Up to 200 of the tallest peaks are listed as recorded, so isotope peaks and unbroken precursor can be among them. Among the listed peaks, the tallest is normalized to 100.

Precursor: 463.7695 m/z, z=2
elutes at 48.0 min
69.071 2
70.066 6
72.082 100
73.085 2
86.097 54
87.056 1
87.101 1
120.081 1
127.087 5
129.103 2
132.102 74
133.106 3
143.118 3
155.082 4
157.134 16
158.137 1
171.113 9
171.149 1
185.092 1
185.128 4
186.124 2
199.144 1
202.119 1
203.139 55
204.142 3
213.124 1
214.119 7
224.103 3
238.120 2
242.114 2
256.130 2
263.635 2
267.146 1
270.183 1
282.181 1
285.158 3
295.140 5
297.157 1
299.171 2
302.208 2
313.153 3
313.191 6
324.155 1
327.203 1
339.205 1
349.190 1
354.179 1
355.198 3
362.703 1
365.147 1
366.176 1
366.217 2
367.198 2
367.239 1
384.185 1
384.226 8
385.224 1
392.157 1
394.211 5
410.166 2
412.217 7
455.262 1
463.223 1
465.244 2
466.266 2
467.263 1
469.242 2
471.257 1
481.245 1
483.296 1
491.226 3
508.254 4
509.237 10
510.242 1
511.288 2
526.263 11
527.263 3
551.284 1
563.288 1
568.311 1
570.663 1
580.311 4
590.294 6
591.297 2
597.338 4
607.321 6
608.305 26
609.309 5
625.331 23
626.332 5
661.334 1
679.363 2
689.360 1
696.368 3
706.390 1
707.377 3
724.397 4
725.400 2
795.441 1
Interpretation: GPSAVNVVAI
Est. probability: 0.99
Modifications: none
Elemental formula: C41H71N11O13
Error: +1.3 ppm
Cleavages seen: 8 of 9
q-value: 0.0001
Neutral mass: 925.524 Da
Order not fixed by the main ion series: G1-P2
Identified fragments: y1+ 132.102, y2+ 203.139, y3+ 302.208, b2+ 155.082, b3+ 242.114, b4+ 313.153, b5+ 412.217, b6+ 526.263, b7+ 625.331, b8+ 724.397, b9+ 795.441, y2-H2O+ 185.128, b3-H2O+ 224.103, b4-H2O+ 295.140, b5-H2O+ 394.211, b6-H2O+ 508.254, b6-NH3+ 509.237, b7-H2O+ 607.321, b7-NH3+ 608.305, b8-H2O+ 706.390, b8-NH3+ 707.377, a2+ 127.087, a3+ 214.119, a4+ 285.158, a5+ 384.226, a7+ 597.338, internal-AV-CO 143.118, internal-AV 171.113, internal-VV-CO 171.149, internal-PS 185.092, internal-VV 199.144, internal-PSA-H2O 238.120, internal-PSA 256.130, internal-VVA 270.183, internal-VNV 313.191, internal-PSAV 355.198, internal-PSAVN 469.242, internal-PSAVNV 568.311, immonium P 70.066, immonium V 72.082, immonium L/I 86.097, immonium N 87.056, immonium V 13C 73.085, immonium L/I 13C 87.101, y1+ 13C 133.106, y2+ 13C 204.142, a5+ 13C 385.224, b6-NH3+ 13C 510.242, b6+ 13C 527.263, b7-NH3+ 13C 609.309, b7+ 13C 626.332, b8+ 13C 725.400

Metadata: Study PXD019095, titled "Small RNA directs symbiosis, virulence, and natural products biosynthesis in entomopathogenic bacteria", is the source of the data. The sample was taken from Photorhabdus laumondii. Protease: trypsin. Spectra from Q Exactive.